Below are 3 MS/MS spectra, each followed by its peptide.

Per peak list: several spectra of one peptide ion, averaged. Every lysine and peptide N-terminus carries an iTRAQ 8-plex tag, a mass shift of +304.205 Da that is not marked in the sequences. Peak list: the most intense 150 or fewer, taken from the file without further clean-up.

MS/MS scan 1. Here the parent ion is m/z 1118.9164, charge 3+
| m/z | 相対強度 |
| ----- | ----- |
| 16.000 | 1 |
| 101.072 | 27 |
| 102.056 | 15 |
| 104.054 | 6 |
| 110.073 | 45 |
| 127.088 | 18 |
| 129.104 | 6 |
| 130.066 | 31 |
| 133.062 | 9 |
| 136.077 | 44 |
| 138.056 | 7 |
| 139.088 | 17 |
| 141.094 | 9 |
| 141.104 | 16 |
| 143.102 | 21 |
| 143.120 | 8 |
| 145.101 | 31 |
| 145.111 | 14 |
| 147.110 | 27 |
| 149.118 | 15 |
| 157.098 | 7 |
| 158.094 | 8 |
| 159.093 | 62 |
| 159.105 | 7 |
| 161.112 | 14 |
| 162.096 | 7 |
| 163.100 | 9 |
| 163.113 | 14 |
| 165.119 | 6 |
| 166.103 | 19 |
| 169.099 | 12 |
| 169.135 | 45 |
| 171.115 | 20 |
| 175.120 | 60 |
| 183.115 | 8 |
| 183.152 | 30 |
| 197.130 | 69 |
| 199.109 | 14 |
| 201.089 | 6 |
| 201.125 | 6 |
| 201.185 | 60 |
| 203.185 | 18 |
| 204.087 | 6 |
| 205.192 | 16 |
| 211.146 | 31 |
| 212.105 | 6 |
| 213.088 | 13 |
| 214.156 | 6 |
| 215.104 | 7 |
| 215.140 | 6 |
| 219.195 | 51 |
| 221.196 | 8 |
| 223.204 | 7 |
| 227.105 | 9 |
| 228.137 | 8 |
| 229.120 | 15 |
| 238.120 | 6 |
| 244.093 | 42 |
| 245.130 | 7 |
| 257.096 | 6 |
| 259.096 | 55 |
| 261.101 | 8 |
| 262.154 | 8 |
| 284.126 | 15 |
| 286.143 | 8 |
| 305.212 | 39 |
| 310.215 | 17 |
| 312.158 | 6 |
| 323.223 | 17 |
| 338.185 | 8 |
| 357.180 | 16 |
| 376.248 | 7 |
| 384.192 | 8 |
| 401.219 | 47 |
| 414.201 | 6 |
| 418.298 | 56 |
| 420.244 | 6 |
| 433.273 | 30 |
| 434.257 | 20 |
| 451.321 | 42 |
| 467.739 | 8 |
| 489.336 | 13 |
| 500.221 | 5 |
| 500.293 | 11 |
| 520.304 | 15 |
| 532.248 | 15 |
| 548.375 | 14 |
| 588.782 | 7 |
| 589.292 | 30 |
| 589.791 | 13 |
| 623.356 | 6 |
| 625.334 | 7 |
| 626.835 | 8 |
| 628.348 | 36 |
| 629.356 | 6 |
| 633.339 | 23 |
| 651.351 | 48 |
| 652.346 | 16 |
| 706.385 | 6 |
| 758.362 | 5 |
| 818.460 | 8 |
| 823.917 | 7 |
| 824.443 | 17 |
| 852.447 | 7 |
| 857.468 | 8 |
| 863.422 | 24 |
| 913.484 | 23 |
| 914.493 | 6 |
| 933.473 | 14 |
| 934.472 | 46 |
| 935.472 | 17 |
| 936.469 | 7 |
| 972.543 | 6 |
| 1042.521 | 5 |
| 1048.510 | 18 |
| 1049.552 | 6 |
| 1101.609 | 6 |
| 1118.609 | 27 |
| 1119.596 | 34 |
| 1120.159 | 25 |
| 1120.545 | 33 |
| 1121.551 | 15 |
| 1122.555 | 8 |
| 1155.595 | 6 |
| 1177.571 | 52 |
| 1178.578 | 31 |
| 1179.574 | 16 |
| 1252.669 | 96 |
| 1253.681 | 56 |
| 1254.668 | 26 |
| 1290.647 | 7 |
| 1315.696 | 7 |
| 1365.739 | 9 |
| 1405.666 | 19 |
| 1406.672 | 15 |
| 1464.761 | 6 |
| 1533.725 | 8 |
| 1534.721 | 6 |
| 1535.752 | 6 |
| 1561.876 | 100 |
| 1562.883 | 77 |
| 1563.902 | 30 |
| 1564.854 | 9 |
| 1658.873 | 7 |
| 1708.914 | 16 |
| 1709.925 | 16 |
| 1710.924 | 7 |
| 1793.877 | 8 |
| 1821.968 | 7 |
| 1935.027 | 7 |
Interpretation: QSMPDAWGIDQLFPVLPLEGLDQVPER (99%)
Monoisotopic mass: 3353.7273 Da; Order not shown by the fragments: P4-D5, P14-V15, G20-D22, P25-E26
What each peak is:
- y1, 175.120
- y3, 401.219
- y4, 500.293
- y5, 628.348
- y8, 913.484
- y9, 1042.521
- y10, 1155.595
- y11, 1252.669
- y11++, 626.835
- y12, 1365.739
- y14, 1561.876
- y15, 1708.914
- y16, 1821.968
- b1, 433.273
- b2, 520.304
- b3, 651.351
- b5, 863.422
- b6, 934.472
- b7, 1120.545
- b8, 1177.571
- b9, 1290.647
- b10, 1405.666
- b11, 1533.725
- b13, 1793.877
- y1-NH3, 158.094
- y2-H2O, 286.143
- y3-NH3, 384.192
- b3-H2O, 633.339
- a3, 623.356
- int(PDA), 284.126
- int(PVL), 310.215
- int(IDQ), 357.180
- int(GIDQ), 414.201
- immonium Q, 101.072
- immonium E, 102.056
- immonium M, 104.054
- immonium W, 159.093
- tag ion, 305.212
- y5 isotope, 629.356
- b3 isotope, 652.346
- y8 isotope, 914.493
- b6 isotope, 935.472
- b6 2nd isotope, 936.469
- b7 isotope, 1121.551
- b7 2nd isotope, 1122.555
- b8 isotope, 1178.578
- b8 2nd isotope, 1179.574
- y11 isotope, 1253.681
- y11 2nd isotope, 1254.668
- b10 isotope, 1406.672
- b11 isotope, 1534.721
- y14 isotope, 1562.883
- y14 2nd isotope, 1563.902
- y15 isotope, 1709.925
- y15 2nd isotope, 1710.924

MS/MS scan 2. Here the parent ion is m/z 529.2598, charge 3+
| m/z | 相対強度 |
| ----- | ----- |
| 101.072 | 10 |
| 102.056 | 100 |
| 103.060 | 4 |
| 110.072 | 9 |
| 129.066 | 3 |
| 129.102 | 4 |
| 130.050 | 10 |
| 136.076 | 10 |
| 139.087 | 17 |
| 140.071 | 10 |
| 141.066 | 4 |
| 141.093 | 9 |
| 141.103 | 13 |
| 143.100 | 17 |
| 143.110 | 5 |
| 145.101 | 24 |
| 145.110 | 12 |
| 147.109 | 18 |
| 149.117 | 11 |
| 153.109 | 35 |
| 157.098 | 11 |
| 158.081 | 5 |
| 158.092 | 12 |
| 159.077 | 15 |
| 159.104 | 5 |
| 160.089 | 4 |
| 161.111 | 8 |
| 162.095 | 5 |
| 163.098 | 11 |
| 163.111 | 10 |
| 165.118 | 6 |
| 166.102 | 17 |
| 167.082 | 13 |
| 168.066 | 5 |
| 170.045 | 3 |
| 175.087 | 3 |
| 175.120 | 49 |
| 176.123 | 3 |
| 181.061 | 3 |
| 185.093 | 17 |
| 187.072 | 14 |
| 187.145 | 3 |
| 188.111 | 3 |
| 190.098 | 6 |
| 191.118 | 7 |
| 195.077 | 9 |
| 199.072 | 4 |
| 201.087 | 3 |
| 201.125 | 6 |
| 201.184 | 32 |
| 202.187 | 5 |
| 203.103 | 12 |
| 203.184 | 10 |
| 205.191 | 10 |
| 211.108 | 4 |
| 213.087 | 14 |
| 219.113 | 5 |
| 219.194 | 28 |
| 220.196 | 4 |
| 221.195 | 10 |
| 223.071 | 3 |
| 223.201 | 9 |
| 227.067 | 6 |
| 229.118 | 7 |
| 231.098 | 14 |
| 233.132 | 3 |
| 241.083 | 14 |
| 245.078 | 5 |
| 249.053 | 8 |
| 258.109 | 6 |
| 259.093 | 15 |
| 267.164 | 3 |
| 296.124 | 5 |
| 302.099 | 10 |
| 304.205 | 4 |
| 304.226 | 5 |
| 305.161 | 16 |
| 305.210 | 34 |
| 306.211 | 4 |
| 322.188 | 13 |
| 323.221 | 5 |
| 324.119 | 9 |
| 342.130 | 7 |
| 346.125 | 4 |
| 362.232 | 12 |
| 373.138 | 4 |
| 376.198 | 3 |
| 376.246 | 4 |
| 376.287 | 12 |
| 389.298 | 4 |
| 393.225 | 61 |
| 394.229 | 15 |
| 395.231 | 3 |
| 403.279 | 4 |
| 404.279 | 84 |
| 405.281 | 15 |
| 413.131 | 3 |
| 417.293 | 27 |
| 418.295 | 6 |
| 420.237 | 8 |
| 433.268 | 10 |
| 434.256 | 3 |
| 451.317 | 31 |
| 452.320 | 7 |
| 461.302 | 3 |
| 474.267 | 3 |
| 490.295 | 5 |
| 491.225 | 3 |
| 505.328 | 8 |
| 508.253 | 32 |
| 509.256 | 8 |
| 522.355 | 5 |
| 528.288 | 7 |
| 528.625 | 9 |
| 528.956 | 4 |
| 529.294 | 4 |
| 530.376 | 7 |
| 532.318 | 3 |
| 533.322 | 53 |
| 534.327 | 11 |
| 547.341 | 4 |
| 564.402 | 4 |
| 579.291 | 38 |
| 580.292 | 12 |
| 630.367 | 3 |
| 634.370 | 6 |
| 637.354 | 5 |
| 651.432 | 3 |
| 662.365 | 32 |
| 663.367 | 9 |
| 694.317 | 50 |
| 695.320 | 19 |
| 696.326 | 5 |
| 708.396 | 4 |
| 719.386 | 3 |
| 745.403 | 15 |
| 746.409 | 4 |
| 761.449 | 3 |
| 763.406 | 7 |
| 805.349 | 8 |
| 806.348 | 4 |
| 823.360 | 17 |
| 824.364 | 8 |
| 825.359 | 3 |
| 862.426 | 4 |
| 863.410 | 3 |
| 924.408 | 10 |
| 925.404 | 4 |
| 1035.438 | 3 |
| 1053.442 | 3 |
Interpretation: VEETEDADAFR (99%)
Monoisotopic mass: 1584.7574 Da; Order not shown by the fragments: none
What each peak is:
- y1, 175.120
- y2, 322.188
- y3, 393.225
- y4, 508.253
- y5, 579.291
- y6, 694.317
- y7, 823.360
- y8, 924.408
- y9, 1053.442
- b1, 404.279
- b2, 533.322
- b3, 662.365
- y1-NH3, 158.092
- y2-NH3, 305.161
- y3-NH3, 376.198
- y4-NH3, 491.225
- y7-H2O, 805.349
- y9-H2O, 1035.438
- b4-H2O, 745.403
- a1, 376.287
- a2, 505.328
- a3, 634.370
- int(ADA), 258.109
- int(DAD), 302.099
- int(TED), 346.125
- int(DADA), 373.138
- immonium E, 102.056
- tag ion, 305.210
- immonium E isotope, 103.060
- y1 isotope, 176.123
- tag ion isotope, 306.211
- y3 isotope, 394.229
- y3 2nd isotope, 395.231
- b1 isotope, 405.281
- y4 isotope, 509.256
- b2 isotope, 534.327
- y5 isotope, 580.292
- b3 isotope, 663.367
- y6 isotope, 695.320
- y6 2nd isotope, 696.326
- b4-H2O isotope, 746.409
- y7-H2O isotope, 806.348
- y7 isotope, 824.364
- y7 2nd isotope, 825.359
- y8 isotope, 925.404

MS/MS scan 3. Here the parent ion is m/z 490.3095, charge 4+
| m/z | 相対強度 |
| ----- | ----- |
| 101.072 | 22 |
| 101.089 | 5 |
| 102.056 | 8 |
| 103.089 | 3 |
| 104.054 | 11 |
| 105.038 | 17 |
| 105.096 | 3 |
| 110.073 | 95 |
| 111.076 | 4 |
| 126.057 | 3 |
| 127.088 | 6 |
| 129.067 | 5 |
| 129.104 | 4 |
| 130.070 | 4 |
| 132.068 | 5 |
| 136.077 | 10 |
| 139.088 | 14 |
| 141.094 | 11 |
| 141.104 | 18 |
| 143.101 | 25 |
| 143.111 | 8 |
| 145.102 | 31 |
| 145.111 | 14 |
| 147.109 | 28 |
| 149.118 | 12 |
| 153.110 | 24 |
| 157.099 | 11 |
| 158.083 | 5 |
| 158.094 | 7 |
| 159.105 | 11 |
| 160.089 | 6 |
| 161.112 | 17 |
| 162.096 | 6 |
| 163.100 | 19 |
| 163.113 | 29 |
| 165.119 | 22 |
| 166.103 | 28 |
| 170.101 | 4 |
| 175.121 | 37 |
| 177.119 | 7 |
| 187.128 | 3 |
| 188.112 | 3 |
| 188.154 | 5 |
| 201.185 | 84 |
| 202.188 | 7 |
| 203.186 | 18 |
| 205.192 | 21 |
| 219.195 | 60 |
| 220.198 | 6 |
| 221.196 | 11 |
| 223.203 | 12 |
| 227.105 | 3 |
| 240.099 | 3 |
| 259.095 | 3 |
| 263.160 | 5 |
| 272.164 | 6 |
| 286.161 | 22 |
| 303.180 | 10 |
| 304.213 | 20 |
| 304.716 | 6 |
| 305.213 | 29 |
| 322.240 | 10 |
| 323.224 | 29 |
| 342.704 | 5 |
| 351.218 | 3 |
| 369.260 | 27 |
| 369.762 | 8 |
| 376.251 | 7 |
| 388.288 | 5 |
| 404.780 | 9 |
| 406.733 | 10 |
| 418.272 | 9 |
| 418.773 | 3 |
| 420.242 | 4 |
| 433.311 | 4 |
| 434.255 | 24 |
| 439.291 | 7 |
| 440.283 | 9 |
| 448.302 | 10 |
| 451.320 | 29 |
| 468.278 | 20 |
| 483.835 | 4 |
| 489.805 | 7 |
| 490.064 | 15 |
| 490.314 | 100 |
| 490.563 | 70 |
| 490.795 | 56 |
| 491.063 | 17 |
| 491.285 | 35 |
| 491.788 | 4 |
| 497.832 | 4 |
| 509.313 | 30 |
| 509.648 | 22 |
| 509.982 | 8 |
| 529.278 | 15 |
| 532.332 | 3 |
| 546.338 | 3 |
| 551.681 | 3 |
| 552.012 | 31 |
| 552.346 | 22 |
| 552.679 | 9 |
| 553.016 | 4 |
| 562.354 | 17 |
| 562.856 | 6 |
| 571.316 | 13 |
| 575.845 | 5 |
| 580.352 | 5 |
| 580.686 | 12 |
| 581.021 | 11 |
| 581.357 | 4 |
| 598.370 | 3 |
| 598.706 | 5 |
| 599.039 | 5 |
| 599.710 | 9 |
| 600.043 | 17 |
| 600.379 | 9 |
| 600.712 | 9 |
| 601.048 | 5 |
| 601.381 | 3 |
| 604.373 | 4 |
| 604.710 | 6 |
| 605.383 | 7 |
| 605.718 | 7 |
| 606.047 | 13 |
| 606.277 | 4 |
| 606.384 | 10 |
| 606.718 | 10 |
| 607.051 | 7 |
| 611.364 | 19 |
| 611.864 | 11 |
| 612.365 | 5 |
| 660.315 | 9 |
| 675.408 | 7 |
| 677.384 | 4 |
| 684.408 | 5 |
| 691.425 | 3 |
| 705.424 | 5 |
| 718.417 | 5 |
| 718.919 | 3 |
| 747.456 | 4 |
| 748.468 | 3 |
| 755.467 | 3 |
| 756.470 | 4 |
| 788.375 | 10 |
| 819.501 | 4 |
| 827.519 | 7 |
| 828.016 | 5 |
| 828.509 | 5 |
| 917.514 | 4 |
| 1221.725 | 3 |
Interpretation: KASVEIDRK (90%)
Monoisotopic mass: 1957.2088 Da; Order not shown by the fragments: I6-D7
What each peak is:
- y1, 451.320
- y2++, 304.213
- y4++, 418.272
- y6++, 532.332
- y7++, 575.845
- y8, 1221.725
- y8++, 611.364
- b1++, 369.260
- b2++, 404.780
- b3++, 448.302
- b4++, 497.832
- b5++, 562.354
- y1-H2O, 433.311
- y3-NH3, 705.424
- b3-H2O++, 439.291
- precursor++++, 490.314
- immonium E, 102.056
- tag ion, 305.213
- y2++ isotope, 304.716
- b1++ isotope, 369.762
- y4++ isotope, 418.773
- precursor++++ isotope, 490.563
- b5++ isotope, 562.856
- y8++ isotope, 611.864
- y8++ 2nd isotope, 612.365

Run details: The sample derives from Escherichia coli. Method used for fragmentation: HCD.